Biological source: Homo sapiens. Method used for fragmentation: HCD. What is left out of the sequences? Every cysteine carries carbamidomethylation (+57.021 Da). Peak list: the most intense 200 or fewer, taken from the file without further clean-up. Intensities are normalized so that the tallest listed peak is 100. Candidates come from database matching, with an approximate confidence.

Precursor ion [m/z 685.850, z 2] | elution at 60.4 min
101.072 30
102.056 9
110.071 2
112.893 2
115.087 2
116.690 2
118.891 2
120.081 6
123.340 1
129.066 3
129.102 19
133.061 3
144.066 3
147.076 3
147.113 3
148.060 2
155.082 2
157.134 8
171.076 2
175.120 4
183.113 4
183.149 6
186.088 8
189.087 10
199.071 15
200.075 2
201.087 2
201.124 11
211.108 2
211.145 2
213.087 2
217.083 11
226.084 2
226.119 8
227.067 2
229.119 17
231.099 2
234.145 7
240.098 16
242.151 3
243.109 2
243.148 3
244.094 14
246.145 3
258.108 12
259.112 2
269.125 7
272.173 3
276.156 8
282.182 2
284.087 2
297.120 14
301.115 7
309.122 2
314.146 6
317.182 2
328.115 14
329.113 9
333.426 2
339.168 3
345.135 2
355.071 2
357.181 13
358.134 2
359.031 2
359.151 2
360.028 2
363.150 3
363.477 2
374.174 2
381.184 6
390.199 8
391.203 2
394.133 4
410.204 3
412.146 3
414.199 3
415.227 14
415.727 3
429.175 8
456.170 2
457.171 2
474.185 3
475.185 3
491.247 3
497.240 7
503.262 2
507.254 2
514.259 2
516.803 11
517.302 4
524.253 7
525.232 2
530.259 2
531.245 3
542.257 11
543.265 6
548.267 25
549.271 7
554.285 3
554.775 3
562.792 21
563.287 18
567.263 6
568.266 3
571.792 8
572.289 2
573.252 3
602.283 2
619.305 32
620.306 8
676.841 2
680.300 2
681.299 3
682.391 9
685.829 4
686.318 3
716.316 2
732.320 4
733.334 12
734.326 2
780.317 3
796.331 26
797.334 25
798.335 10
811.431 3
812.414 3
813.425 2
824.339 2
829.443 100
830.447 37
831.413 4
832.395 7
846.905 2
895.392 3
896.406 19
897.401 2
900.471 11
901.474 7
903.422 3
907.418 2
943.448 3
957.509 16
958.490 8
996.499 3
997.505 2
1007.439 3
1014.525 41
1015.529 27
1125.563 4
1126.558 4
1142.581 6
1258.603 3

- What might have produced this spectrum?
  LDQGGAPLAGTNKE
Posterior probability: 99%
Runners-up: none close

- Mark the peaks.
  imm. Q = 101.072, imm. E = 102.056, GA internal = 129.066, y1 = 148.060, PL-CO internal = 183.149, QG internal = 186.088, a2 = 201.124, b2-H2O = 211.108, PL internal = 211.145, GAP internal = 226.119, b2 = 229.119, LAG internal = 242.151, QGG internal = 243.109, NK internal = 243.148, DQ internal = 244.094, y2 = 276.156, APL internal = 282.182, DQG internal = 301.115, QGGA internal = 314.146, b3-H2O = 339.168, b3 = 357.181, DQGG internal = 358.134, y3 = 390.199, y3 iso1 = 391.203, b4 = 414.199, y8^2 = 415.227, y8^2 iso1 = 415.727, y4 = 491.247, a6 = 514.259, b6-H2O = 524.253, b6-NH3 = 525.232, y5-H2O = 530.259, y5-NH3 = 531.245, b6 = 542.257, b6 iso1 = 543.265, y5 = 548.267, y5 iso1 = 549.271, y12-H2O^2 = 562.792, y12^2 = 571.792, y12^2 iso1 = 572.289, y6-NH3 = 602.283, y6 = 619.305, y6 iso1 = 620.306, p-H2O^2 = 676.841, y8-H2O = 811.431, y8-NH3 = 812.414, y8 = 829.443, y8 iso1 = 830.447, y9 = 900.471, y9 iso1 = 901.474, y10 = 957.509, y11 = 1014.525, y11 iso1 = 1015.529, y12-NH3 = 1125.563, y12-NH3 iso1 = 1126.558, y12 = 1142.581